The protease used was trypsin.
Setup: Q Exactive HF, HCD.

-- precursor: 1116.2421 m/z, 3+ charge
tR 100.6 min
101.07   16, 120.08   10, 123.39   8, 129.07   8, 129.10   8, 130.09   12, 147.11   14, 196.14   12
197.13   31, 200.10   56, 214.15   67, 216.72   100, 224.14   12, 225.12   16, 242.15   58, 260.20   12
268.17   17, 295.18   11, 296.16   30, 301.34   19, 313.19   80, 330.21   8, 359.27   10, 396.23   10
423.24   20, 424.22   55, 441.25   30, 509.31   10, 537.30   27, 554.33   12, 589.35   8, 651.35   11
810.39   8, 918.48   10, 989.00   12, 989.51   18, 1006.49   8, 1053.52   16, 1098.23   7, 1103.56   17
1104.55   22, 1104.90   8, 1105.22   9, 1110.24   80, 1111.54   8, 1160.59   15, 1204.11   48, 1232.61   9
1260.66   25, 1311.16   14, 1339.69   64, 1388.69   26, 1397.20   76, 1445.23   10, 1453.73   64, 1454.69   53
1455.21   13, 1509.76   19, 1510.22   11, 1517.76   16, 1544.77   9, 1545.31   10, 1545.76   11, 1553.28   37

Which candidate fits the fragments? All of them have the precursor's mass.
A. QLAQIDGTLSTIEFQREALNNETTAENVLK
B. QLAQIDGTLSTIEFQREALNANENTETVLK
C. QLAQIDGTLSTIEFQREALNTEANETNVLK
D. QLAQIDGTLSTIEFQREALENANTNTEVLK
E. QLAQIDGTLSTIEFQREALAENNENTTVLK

QLAQIDGTLSTIEFQREALENANTNTEVLK, option D.

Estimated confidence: 99%
Assigned peaks: 101.07 (a1), 120.08 (immonium F), 129.10 (y1-18), 130.09 (y1-17), 147.11 (y1), 200.10 (int. AQ), 214.15 (a2), 224.14 (b2-18), 225.12 (b2-17), 242.15 (b2), 260.20 (y2), 295.18 (y5^2), 296.16 (b3-17), 313.19 (b3), 359.27 (y3), 423.24 (b4-18), 424.22 (b4-17), 441.25 (b4), 537.30 (b5-17), 554.33 (b5), 589.35 (y5), 651.35 (b6-18), 810.39 (b8-17), 918.48 (y8), 989.00 (y17^2), 989.51 (y9), 1053.52 (y18^2), 1103.56 (y10), 1110.24 (precursor-18^3), 1160.59 (y20^2), 1204.11 (y21^2), 1232.61 (y11), 1260.66 (y22^2), 1311.16 (y23^2), 1339.69 (y24^2), 1388.69 (y25-17^2), 1397.20 (y25^2), 1445.23 (y26-17^2), 1453.73 (y26^2), 1517.76 (b14), 1544.77 (y28-17^2), 1545.76 (y14), 1553.28 (y28^2)